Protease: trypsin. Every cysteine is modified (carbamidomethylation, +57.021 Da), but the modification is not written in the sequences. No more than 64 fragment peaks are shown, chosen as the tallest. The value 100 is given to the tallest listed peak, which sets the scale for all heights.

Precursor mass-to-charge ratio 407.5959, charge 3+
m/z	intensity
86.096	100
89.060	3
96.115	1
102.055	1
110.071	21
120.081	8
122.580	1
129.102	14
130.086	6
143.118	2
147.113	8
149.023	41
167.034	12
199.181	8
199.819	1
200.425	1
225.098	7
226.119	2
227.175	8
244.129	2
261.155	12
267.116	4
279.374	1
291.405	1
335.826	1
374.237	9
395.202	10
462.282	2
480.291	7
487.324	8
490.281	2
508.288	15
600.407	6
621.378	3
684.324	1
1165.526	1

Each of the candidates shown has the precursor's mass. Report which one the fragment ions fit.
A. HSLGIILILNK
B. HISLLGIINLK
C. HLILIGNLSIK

Candidate A.

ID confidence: high
Fragment ions: {"imm(L/I)": 86.096, "imm(H)": 110.071, "b5+": 508.288, "y1-H2O+": 129.102, "y2+": 261.155, "b4+": 395.202, "y3+": 374.237, "internal-II-CO": 199.181, "y1+": 147.113, "internal-II": 227.175, "y4+": 487.324, "a5+": 480.291, "b2+": 225.098, "y5+": 600.407, "y1-NH3+": 130.086, "b6+": 621.378, "y2-NH3+": 244.129, "b5-H2O+": 490.281}